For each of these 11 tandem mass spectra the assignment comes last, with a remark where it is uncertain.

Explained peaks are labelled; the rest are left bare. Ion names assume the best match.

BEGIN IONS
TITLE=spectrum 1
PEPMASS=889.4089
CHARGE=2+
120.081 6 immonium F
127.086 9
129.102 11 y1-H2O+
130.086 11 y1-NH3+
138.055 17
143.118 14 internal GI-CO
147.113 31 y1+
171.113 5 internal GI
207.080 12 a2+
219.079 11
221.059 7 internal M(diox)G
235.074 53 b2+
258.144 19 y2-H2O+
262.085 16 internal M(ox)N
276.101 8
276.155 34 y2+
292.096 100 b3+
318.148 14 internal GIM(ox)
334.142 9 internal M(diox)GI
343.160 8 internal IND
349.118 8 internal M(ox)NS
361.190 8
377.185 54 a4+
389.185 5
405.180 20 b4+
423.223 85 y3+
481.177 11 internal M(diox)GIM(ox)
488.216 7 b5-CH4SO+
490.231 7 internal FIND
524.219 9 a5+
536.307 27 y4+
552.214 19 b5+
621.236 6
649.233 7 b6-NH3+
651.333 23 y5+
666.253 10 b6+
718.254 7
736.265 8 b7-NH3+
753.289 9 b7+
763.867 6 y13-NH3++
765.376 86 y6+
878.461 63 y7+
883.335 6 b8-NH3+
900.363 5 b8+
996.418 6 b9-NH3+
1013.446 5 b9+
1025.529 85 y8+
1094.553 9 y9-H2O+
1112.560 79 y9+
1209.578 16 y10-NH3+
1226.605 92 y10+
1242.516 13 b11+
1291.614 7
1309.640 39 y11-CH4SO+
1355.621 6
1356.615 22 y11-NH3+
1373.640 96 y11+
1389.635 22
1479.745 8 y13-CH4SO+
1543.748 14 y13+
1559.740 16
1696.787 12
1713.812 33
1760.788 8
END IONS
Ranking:
1. AM(diox)GIM(ox)NSFINDIFEK - 90%

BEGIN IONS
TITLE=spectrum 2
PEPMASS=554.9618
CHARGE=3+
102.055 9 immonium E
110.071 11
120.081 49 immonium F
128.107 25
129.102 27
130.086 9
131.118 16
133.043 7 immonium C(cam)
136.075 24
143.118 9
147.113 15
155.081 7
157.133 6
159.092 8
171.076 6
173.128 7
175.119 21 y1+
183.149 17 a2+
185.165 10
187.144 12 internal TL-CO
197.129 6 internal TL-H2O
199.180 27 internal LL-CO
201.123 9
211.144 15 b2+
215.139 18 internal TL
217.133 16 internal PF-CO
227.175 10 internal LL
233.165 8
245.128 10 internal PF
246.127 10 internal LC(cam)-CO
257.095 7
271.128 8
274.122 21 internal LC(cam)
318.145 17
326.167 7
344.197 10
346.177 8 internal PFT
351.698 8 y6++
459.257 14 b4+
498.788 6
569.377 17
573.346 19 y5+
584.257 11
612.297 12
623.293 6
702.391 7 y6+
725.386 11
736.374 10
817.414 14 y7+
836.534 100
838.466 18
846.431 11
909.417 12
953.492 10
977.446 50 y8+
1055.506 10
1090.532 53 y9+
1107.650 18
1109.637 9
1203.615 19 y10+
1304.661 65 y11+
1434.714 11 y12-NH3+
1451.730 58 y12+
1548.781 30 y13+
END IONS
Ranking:
1. LPFTLLC(cam)DEGNKVR with an M+1 precursor - 99%

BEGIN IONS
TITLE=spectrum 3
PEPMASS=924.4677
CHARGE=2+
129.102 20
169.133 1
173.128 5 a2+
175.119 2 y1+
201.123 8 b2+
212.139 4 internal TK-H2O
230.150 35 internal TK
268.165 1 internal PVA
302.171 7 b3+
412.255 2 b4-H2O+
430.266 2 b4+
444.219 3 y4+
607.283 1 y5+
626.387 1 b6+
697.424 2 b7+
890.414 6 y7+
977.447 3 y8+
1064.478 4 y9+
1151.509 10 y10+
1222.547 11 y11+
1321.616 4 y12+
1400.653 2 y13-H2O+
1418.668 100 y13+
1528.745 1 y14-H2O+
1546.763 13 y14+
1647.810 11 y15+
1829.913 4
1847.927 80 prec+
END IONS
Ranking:
1. TVTKPVASSSPWYGPDR - 75%

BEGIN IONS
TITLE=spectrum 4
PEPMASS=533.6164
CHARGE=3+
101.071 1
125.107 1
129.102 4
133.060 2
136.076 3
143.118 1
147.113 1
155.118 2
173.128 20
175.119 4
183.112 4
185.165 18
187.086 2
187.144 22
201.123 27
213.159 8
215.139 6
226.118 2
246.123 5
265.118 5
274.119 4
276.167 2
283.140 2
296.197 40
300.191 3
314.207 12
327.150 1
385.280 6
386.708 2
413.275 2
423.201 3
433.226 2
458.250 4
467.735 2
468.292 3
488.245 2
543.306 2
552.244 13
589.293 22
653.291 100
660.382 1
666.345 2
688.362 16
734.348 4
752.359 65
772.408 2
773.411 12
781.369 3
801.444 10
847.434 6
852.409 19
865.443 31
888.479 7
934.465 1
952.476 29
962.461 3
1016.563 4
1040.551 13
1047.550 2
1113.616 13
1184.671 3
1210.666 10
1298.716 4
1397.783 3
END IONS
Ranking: no peptide assigned

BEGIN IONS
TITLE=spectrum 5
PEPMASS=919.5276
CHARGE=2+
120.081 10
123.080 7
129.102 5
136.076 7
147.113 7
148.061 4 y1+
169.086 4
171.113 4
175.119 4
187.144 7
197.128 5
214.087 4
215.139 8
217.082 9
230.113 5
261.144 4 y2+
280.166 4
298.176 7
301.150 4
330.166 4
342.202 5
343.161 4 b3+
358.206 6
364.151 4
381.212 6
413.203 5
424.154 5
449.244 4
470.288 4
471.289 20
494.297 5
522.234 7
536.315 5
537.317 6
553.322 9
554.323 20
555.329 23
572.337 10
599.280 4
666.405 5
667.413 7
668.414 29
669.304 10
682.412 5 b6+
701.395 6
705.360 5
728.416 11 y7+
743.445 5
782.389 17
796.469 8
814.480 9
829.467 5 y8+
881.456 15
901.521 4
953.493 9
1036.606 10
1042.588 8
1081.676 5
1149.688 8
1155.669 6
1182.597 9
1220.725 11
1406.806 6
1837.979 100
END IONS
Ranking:
1. VQDLLLLDVTPLSLGLE - 75%

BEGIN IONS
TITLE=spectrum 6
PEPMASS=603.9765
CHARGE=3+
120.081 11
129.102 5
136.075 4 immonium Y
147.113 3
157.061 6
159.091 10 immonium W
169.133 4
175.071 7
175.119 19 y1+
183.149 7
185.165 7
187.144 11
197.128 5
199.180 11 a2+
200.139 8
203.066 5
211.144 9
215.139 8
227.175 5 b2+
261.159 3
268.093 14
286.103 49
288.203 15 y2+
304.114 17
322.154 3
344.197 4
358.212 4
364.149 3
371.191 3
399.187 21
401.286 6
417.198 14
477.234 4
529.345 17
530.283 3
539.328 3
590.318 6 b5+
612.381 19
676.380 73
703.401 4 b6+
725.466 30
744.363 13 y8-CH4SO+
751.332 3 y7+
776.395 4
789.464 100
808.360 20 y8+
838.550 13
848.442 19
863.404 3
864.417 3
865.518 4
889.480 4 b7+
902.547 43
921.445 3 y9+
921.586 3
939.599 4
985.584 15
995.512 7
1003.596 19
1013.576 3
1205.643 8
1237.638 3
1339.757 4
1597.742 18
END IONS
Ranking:
1. IIAEYIWIGGSGM(ox)DLR - 80%

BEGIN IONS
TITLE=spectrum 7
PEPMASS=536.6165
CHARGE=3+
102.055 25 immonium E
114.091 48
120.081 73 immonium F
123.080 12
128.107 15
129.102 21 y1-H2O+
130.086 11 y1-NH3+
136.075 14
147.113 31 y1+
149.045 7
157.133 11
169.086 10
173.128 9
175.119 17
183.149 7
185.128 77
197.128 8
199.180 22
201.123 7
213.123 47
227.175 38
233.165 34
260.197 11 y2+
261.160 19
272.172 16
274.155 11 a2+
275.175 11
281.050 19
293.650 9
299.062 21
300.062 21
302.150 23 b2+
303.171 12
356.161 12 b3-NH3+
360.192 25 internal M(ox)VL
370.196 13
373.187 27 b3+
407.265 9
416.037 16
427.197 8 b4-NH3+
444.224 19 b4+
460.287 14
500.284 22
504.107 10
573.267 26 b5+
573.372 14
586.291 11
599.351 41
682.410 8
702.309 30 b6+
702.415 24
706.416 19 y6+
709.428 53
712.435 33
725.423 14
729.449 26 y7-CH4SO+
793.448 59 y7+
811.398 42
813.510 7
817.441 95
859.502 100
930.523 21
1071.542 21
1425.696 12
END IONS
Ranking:
1. (+26)-QFAAEEISSM(ox)VLIK - 85%

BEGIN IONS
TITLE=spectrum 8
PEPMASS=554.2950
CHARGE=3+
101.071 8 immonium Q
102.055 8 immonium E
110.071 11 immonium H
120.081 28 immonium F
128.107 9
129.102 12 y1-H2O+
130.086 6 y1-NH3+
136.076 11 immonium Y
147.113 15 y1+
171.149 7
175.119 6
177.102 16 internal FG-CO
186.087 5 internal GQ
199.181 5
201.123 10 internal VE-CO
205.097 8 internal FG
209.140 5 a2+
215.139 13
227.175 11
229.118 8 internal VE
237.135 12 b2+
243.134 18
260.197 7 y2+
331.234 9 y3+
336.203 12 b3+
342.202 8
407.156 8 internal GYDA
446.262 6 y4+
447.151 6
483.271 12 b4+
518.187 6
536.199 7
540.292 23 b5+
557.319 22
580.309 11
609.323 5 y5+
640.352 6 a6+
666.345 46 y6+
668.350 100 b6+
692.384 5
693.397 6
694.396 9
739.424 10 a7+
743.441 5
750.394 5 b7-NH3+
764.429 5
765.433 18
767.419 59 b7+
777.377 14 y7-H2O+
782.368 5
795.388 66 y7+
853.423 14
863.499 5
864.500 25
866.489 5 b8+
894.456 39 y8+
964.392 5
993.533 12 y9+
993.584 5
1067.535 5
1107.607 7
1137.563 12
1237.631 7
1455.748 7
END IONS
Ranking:
1. HVVFGQVVEGYDAIK - 75%

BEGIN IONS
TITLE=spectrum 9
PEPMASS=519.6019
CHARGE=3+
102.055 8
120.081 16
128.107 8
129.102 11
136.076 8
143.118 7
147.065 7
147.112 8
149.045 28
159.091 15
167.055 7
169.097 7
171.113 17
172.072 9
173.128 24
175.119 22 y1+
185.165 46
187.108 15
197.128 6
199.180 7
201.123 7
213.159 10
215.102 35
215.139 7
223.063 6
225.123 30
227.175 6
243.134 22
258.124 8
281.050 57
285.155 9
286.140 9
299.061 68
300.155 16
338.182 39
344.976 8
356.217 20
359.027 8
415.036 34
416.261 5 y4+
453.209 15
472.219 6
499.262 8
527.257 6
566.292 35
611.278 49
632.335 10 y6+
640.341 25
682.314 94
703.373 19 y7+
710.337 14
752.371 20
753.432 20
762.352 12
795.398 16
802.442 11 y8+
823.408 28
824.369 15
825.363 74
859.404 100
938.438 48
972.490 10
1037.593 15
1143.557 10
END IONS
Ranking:
1. TGHTPIM(ox)VATDVAAR with an M+1 precursor - 70%

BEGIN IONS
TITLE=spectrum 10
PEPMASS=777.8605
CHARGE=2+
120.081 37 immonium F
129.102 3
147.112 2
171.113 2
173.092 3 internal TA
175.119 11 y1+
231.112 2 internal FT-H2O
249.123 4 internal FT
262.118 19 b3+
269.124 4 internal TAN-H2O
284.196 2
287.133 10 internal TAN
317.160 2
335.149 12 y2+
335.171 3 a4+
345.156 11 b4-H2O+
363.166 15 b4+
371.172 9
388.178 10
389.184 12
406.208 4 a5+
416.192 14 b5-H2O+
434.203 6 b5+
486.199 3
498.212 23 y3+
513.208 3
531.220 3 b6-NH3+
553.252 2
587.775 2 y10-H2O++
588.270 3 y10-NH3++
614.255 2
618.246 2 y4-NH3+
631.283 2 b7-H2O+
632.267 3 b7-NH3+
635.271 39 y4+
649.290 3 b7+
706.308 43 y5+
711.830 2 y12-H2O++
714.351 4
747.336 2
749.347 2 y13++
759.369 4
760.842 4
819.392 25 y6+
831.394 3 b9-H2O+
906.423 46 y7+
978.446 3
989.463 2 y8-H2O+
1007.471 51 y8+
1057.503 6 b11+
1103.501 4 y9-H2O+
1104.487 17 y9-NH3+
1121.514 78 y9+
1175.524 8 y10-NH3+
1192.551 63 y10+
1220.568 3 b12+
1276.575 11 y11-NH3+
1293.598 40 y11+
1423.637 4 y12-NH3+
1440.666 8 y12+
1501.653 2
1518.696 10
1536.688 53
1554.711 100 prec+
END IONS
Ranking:
1. GGFTANTSLAHYC(cam)R - 99%

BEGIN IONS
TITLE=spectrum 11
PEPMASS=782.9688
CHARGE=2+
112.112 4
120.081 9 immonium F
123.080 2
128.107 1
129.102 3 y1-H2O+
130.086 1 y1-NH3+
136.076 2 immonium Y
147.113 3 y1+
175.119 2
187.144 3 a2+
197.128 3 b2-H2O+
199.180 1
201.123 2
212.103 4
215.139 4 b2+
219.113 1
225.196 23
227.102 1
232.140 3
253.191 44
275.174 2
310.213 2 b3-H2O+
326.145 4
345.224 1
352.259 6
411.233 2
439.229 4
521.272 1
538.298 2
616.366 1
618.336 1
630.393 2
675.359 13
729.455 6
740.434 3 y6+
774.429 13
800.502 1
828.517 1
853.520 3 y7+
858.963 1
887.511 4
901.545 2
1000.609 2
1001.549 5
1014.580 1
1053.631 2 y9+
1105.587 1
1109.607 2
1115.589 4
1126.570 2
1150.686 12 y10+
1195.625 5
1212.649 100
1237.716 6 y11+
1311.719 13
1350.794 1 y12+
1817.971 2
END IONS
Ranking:
1. LTLSPSIIFGYLLK - 90%

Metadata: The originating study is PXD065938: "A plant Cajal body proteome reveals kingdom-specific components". The analysed material came from Nicotiana benthamiana. The enzyme used for digestion was trypsin. These are deconvoluted peaks, so an ion of higher charge, the precursor included, can appear at its 1+ m/z.